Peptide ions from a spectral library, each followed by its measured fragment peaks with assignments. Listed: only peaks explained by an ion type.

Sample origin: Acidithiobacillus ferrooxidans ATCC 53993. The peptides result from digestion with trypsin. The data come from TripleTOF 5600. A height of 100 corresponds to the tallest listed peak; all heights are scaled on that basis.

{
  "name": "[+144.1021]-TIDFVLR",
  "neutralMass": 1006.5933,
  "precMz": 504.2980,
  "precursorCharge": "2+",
  "ms2": [[120.084,13,"F immonium"],[158.095,8,"y1-NH3"],[175.122,34,"y1"],[218.165,43,"a1"],[246.160,28,"b1"],[271.178,27,"y2-NH3"],[288.203,11,"y2"],[331.249,4,"a2"],[359.240,11,"b2"],[362.170,11,"int(DFV)"],[370.244,7,"y3-NH3"],[376.187,11,"int(IDF)"],[387.270,10,"y3"],[456.255,3,"b3-H2O"],[474.267,91,"b3"],[517.310,6,"y4-NH3"],[534.337,100,"y4"],[593.338,17,"a4"],[621.334,43,"b4"],[632.336,6,"y5-NH3"],[649.364,33,"y5"],[692.409,4,"a5"],[720.400,16,"b5"],[762.446,50,"y6"],[1007.597,69,"prec"]]
}
Estimated probability: 0.99

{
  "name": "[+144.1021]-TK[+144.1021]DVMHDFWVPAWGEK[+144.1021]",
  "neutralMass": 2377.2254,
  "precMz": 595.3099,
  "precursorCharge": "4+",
  "ms2": [[110.072,29,"H immonium"],[120.081,8,"F immonium"],[159.092,50,"W immonium"],[169.096,6,"int(PA)"],[230.137,8,"y3-H2O++"],[291.216,55,"y1"],[402.244,9,"y2-H2O"],[416.224,5,"y6++"],[420.254,18,"y2"],[459.272,7,"y3-H2O"],[477.275,77,"y3"],[518.350,5,"b2"],[633.380,33,"b3"],[646.328,8,"y4-NH3"],[663.356,45,"y4"],[704.450,15,"a4"],[732.443,57,"b4"],[734.394,23,"y5"],[831.438,26,"y6"],[835.490,19,"a5"],[863.485,63,"b5"],[971.466,18,"b14-NH3++"],[972.541,19,"a6"],[1000.537,11,"b6"],[1097.571,5,"b7-H2O"],[1115.565,100,"b7"],[1262.640,18,"b8"],[1547.805,6,"b10"]]
}
Estimated probability: 0.99

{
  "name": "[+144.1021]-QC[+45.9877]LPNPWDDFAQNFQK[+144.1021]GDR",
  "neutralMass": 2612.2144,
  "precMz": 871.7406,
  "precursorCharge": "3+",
  "ms2": [[175.120,19,"y1"],[245.176,14,"a1"],[273.166,40,"b1"],[347.164,16,"y3"],[422.162,51,"b2"],[445.251,15,"int(K[+144.1021]GD)"],[507.252,33,"a3"],[535.244,85,"b3"],[619.349,21,"y4"],[735.367,20,"y11++"],[746.337,100,"b5"],[894.482,19,"y6"],[991.500,26,"y7-NH3"],[1008.530,33,"y7"],[1039.985,15,"y16++"],[1119.548,16,"y8-NH3"],[1136.576,38,"y8"],[1207.624,33,"y9"],[1354.714,16,"y10"],[1452.707,17,"y11-NH3"],[1469.706,39,"y11"],[1584.729,43,"y12"],[1867.856,39,"y14"]]
}
Estimated probability: 0.99

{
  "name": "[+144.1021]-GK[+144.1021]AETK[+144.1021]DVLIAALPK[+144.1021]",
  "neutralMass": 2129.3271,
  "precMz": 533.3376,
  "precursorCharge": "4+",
  "ms2": [[291.218,36,"y1"],[370.254,4,"y2-H2O"],[388.267,100,"y2"],[421.252,8,"b8+++"],[446.324,4,"a2"],[474.330,6,"b2"],[489.274,4,"int(TK[+144.1021]D)"],[501.346,9,"y3"],[573.319,4,"b7-NH3++"],[643.424,6,"y5"],[674.413,7,"b4"],[1047.653,6,"b6"],[1162.672,4,"b7"],[1261.737,33,"b8"],[1346.831,4,"a9"],[1374.826,8,"b9"],[1487.906,9,"b10"],[1558.932,8,"b11"]]
}
Estimated probability: 0.99

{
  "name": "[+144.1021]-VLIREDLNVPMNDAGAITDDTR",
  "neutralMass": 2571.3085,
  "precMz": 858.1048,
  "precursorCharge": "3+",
  "ms2": [[244.177,4,"b1"],[259.141,3,"y2-NH3"],[276.168,48,"y2"],[357.267,3,"b2"],[391.191,10,"y3"],[458.170,10,"int(PMND)"],[470.343,5,"b3"],[506.226,3,"y4"],[590.240,3,"y5-NH3"],[607.258,9,"y5"],[609.416,5,"b4-NH3"],[720.341,8,"y6"],[791.386,7,"y7"],[848.404,28,"y8"],[853.481,15,"b6-NH3"],[870.512,35,"b6"],[901.451,3,"y9-H2O"],[919.443,31,"y9"],[966.564,3,"b7-NH3"],[983.600,8,"b7"],[1034.465,15,"y10"],[1069.645,6,"a8"],[1080.597,8,"b8-NH3"],[1097.628,100,"b8"],[1131.482,6,"y11-NH3"],[1148.506,22,"y11"],[1179.692,3,"b9-NH3"],[1196.705,37,"b9"],[1262.539,3,"y12-NH3"],[1279.553,15,"y12"],[1359.566,7,"y13-NH3"],[1376.607,34,"y13"],[1396.807,4,"a11"],[1424.776,3,"b11"],[1653.890,6,"b13"]]
}
Estimated probability: 0.99